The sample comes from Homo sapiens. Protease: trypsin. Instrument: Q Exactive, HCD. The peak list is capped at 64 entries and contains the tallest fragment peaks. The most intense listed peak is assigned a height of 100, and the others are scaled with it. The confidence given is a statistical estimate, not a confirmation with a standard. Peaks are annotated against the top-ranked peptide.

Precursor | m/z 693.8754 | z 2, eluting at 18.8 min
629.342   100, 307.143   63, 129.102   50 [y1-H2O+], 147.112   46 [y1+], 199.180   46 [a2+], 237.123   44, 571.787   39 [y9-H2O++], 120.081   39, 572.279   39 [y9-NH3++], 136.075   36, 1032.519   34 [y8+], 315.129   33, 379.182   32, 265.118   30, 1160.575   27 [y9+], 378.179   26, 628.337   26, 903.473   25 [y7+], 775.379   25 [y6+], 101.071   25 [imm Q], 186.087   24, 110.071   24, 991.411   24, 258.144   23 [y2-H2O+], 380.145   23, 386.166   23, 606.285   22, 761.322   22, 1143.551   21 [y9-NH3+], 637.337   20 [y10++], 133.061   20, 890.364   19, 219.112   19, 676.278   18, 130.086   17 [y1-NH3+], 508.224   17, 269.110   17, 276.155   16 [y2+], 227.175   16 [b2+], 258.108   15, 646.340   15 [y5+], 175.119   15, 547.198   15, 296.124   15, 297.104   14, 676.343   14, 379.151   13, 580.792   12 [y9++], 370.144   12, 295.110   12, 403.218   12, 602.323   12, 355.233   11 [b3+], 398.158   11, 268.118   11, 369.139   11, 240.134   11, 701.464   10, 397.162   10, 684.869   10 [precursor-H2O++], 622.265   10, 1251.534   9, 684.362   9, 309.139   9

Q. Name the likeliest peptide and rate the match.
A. LLQEKELQEEK
Conf.: near certain, 99%

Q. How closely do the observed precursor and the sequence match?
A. With a calculated m/z of 693.8774, the error comes to -2.9 ppm.

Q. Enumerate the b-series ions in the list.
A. b2 and b3.